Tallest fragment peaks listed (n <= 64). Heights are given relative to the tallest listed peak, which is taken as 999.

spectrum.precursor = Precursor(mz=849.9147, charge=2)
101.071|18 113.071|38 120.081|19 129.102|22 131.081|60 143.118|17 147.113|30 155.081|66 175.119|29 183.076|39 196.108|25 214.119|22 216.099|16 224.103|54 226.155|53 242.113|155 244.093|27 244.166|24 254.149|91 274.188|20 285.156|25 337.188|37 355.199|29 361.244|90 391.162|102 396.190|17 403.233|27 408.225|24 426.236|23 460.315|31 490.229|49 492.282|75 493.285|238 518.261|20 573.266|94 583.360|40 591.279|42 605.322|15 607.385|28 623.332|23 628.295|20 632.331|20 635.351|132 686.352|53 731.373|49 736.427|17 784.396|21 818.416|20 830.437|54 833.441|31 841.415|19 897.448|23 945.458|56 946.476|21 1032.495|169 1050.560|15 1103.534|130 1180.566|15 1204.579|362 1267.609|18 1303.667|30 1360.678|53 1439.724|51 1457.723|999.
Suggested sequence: [Acetyl]-AQPGVTASDVNVDEVR
Assignment confidence: highly likely, 85%
Other candidates: none of these (less likely, 15%)
Mods: acetylation on the N-terminus
Chemical formula: C70H115N21O28
Error: -4.2 ppm
Cleavages seen: 13 of 15
Neutral mass: 1697.815 Da
Residues the ladder does not order: A1-Q2, N11-V12
Ions assigned:
- imm Q, 101.07
- int. PG, 155.08
- y1, 175.12
- a2, 214.12
- b2-H2O, 224.10
- b2, 242.11
- int. PGV, 254.15
- y2, 274.19
- int. PGVT, 355.20
- b4, 396.19
- y3, 403.23
- int. PGVTA, 426.24
- y4, 518.26
- y6, 731.37
- y15-H2O++, 784.40
- y7, 830.44
- precursor-NH3++, 841.42
- y8, 945.46
- y9, 1032.50
- y10, 1103.53
- y11, 1204.58
- y12, 1303.67
- y13, 1360.68
- y14-H2O, 1439.72
- y14, 1457.72

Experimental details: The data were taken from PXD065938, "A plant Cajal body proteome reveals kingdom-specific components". Sample organism: Nicotiana benthamiana. Sample details: material: leaf nuclear fractions and isolated Cajal bodies; extract: fluorescence-activated sorted nuclei and particles, crosslink reversed; method: label-free, Orbitrap Exploris 480, top20 HCD; pooled peak list. Protein digestion was performed with trypsin. Multiply charged fragments may be listed at their singly charged m/z, since the data were charge-deconvoluted.